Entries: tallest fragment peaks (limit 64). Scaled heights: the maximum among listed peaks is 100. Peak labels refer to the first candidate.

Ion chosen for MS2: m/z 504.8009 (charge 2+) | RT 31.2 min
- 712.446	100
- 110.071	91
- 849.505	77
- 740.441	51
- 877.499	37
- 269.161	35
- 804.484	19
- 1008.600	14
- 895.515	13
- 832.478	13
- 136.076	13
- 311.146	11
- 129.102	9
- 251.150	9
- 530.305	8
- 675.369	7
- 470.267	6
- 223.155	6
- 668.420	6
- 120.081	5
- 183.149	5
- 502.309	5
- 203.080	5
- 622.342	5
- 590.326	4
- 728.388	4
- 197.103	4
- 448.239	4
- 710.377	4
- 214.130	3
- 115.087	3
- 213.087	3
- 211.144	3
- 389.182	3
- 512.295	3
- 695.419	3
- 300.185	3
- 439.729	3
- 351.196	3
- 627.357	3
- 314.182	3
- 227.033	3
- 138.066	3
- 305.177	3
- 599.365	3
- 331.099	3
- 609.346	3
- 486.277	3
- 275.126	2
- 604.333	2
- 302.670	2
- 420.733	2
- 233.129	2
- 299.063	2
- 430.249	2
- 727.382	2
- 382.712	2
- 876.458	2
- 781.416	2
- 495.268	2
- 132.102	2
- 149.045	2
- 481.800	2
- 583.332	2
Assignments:
* 132.102 = y1 +L
* 269.161 = y2 +H
* 214.130 = b2 +GR
* 530.305 = b5 +KST
* 627.357 = b6 +P
* 314.182 = b6++
* 740.441 = b7 +L
* 877.499 = b8 +H
* 251.150 = y2-H2O
* 197.103 = b2-NH3
* 512.295 = b5-H2O
* 609.346 = b6-H2O
* 305.177 = b6-H2O++
* 430.249 = b8-H2O++
* 502.309 = a5
* 599.365 = a6
* 712.446 = a7
* 849.505 = a8
* 1008.600 = precursor
* 110.071 = immonium H
What it could be:
- GRKSTPLHL (confidence 99%)
Molecular formula: C44H77N15O12
Precursor error: -0.4 ppm
Share of listed intensity explained: 69%
Bond coverage: 5 of 8
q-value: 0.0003

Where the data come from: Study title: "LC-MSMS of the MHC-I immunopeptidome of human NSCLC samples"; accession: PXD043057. The sample derives from Homo sapiens. Sample conditions: material: lung tumor tissue; clinical group: non-small cell lung carcinoma; extract: MHC class I immunoprecipitation (W6/32), eluted peptides. Was there a digestion step? No, the peptides were measured without protease treatment. Instrument = orbitrap.